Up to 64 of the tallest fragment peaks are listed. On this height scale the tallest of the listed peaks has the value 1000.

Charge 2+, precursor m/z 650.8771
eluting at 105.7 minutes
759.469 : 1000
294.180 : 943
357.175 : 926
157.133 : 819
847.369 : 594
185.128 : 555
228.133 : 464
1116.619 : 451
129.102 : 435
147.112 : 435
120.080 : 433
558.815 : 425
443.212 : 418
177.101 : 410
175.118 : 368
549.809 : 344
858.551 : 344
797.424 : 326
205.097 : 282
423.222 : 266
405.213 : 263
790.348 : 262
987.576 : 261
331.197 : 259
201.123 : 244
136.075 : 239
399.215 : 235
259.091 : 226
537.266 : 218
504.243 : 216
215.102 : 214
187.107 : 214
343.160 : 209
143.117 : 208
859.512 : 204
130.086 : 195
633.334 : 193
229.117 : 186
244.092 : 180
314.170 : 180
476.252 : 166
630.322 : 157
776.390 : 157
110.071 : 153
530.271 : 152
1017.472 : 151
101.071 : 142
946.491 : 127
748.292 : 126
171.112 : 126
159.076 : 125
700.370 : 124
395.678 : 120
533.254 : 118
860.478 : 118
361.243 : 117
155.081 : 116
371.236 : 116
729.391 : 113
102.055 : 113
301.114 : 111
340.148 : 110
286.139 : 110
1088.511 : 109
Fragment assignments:
102.055,immonium E
129.102,y1-H2O
130.086,y1-NH3
147.112,y1
157.133,a2
185.128,b2
286.139,internal-EVG
314.170,b3
343.160,internal-EVGG
361.243,y3
371.236,y7-H2O++
443.212,b4
549.809,y10-H2O++
558.815,y10++
759.469,y7
987.576,y9
1116.619,y10
Plausible peptides:
- AIEEVGGK[Carbamidomethyl]VTIK | 0.70
- something else | 0.30
Observed mass: 1299.740 Da

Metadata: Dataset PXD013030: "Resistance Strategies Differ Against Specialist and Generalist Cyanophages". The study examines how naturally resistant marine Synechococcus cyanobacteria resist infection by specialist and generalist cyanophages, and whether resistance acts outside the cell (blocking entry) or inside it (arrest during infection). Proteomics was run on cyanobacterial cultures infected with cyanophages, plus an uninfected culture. Conditions of this sample: organism: Synechococcus; treatment: cyanophage infection. Digestion protease: trypsin. Fragment spectra were generated by HCD and measured on Q Exactive.